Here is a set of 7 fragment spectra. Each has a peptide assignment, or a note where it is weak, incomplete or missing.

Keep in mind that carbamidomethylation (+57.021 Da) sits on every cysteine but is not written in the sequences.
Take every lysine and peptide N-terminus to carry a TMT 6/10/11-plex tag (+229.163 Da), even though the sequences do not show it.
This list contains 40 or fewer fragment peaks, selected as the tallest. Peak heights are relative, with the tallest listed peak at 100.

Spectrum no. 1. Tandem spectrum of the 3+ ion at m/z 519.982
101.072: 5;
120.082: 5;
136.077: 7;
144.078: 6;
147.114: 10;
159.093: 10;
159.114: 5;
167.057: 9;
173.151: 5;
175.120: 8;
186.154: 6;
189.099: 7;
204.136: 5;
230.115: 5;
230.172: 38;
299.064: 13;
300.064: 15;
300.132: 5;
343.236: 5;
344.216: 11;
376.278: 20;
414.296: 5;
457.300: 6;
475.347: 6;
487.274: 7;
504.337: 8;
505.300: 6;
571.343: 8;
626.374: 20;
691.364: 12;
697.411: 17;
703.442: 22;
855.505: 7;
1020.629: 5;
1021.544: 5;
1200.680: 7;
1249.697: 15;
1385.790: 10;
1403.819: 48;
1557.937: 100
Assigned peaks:
y(1)	376.278
y(2)	475.347
y(4)	703.442
b(1)	344.216
b(2)	457.300
b(3)	571.343
b(5)	855.505
prec	1557.937
Q immonium	101.072
cleaved tag	230.172
Candidate: NINQRPMVK (99%)
Bond coverage: 6 of 8
From protein: DNA-directed RNA polymerase subunit beta (rpoB, Q0K606)
Residues: 770-778
Order not fixed by the main ion series: Q4-R5, P6-M7

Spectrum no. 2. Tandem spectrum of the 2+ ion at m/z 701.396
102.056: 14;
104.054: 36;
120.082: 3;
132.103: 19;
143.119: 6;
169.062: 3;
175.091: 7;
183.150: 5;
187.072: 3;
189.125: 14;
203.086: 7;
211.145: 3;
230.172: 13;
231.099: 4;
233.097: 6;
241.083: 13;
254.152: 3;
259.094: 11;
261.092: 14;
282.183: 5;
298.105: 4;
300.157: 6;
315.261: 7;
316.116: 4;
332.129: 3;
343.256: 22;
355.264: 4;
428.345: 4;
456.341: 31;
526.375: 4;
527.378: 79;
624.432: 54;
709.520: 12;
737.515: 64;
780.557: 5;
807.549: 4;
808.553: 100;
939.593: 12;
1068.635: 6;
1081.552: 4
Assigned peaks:
y(1)	132.103
y(2)	189.125
b(1)	343.256
b(2)	456.341
b(3)	527.378
b(4)	624.432
b(5)	737.515
b(6)	808.553
y(3)-H2O	300.157
a(1)	315.261
a(2)	428.345
a(5)	709.520
a(6)	780.557
internal-EG-H2O	169.062
internal-PI-CO	183.150
internal-EG	187.072
internal-PI	211.145
internal-EE-CO	231.099
internal-EE-H2O	241.083
internal-EE	259.094
internal-IAP	282.183
internal-EEG-H2O	298.105
internal-EEG	316.116
E immonium	102.056
M immonium	104.054
cleaved tag	230.172
Candidate: LIAPIAM(ox)EEGL (99%)
Bond coverage: 8 of 10
From protein: Elongation factor Tu (tuf1, Q0K5Z9)
Residues: 365-375
Order not fixed by the main ion series: M7-E9

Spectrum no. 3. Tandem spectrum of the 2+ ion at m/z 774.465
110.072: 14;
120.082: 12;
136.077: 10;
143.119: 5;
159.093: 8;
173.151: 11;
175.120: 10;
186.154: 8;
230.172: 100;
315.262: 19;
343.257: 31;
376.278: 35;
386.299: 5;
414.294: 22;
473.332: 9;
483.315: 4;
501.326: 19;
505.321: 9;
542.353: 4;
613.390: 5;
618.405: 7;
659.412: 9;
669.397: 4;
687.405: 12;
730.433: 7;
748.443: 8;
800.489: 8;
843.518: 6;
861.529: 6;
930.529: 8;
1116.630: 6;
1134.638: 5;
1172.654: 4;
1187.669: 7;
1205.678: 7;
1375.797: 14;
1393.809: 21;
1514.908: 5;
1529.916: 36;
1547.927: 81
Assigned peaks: no assignments
Candidate: unassigned

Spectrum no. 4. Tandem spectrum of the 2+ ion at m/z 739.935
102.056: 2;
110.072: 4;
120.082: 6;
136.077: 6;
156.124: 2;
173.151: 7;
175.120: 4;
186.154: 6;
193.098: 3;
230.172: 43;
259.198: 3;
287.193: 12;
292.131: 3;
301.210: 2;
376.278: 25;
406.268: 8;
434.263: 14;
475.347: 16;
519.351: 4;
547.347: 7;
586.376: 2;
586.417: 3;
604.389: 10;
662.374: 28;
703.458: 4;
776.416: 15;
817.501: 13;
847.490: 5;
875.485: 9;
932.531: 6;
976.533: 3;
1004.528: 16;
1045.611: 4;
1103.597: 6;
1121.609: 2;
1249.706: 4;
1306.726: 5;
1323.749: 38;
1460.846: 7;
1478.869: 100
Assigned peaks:
y(1)	376.278
y(2)	475.347
y(3)	604.389
y(4)	703.458
y(5)	817.501
y(6)	932.531
y(7)	1045.611
b(1)	287.193
b(2)	434.263
b(3)	547.347
b(4)	662.374
b(5)	776.416
b(6)	875.485
b(7)	1004.528
b(8)	1103.597
y(3)-H2O	586.376
a(1)	259.198
a(2)	406.268
a(3)	519.351
a(6)	847.490
a(7)	976.533
prec	1478.869
E immonium	102.056
F immonium	120.082
cleaved tag	230.172
Candidate: GFLDNVEVK (99%)
Bond coverage: 8 of 8
From protein: ATP synthase subunit alpha (atpA, Q0K5M5)
Residues: 454-462
Order not fixed by the main ion series: none

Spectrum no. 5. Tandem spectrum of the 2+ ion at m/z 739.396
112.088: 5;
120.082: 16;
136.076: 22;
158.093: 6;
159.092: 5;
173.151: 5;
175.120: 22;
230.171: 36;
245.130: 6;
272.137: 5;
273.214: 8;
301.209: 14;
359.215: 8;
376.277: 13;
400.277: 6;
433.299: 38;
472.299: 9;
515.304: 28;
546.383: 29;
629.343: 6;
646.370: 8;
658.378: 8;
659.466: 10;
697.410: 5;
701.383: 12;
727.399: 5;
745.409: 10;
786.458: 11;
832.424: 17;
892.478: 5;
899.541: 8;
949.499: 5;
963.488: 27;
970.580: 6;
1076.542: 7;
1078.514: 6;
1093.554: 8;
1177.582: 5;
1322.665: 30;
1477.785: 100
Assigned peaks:
y(1)	175.120
y(5)	646.370
y(7)	963.488
y(8)	1078.514
y(9)	1177.582
b(1)	301.209
b(2)	400.277
b(3)	515.304
b(4)	701.383
b(5)	832.424
b(7)	1076.542
y(1)-NH3	158.093
y(2)-NH3	272.137
y(5)-NH3	629.343
a(1)	273.214
prec	1477.785
R-NH3 immonium	112.088
F immonium	120.082
W immonium	159.092
cleaved tag	230.171
Candidate: AVDWMPFLNR (99%)
Bond coverage: 7 of 9
From protein: 2-oxoglutarate dehydrogenase E1 component (odhA, Q59106)
Residues: 536-545
Order not fixed by the main ion series: P6-F7, L8-N9

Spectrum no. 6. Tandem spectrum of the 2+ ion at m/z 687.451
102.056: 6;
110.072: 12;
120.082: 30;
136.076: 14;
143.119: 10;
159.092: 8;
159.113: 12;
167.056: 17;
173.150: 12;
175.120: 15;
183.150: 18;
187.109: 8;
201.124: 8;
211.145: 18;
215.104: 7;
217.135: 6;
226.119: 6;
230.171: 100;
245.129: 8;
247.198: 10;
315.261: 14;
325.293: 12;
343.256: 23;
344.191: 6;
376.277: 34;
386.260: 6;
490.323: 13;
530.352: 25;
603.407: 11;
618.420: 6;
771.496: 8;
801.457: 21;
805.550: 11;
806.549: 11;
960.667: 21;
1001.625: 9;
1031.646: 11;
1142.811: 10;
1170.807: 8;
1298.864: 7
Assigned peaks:
y(5)	771.496
y(7)	1031.646
b(1)	343.256
b(2)	490.323
b(3)	603.407
b(4)	960.667
b(6)	1170.807
b(7)	1298.864
a(1)	315.261
a(6)	1142.811
internal-FLK	618.420
F immonium	120.082
cleaved tag	230.171
Candidate: IFLKPIQG (99%)
Bond coverage: 6 of 7
From protein: OmpA family protein (H16_A2944, Q0K7K1)
Residues: 205-212
Order not fixed by the main ion series: P5-I6

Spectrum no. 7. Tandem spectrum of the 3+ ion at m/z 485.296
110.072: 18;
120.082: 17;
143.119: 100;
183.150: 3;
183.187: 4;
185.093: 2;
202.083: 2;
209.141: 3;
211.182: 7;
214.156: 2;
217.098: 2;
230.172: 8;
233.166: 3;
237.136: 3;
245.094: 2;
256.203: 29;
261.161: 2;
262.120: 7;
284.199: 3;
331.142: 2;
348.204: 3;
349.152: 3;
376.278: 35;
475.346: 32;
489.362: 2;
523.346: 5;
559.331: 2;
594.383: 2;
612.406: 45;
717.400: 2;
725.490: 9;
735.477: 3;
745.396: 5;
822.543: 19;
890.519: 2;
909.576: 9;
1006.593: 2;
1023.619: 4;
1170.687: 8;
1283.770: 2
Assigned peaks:
y(1)	376.278
y(2)	523.346
y(3)	594.383
b(3)	559.331
b(5)	745.396
a(5)	717.400
F immonium	120.082
cleaved tag	230.172
Candidate: TLDGELAFK with an M+2 precursor (90%)
Bond coverage: 5 of 8
From protein: Alanine--tRNA ligase (alaS, Q0K823)
Residues: 388-396
Order not fixed by the main ion series: T1-D3, G4-E5

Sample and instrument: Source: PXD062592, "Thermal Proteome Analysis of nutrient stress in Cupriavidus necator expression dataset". Species sampled: Cupriavidus necator H16. Enzymatic digestion was performed using trypsin. Acquisition instrument: Q Exactive. These are deconvoluted peaks, so an ion of higher charge, the precursor included, can appear at its 1+ m/z.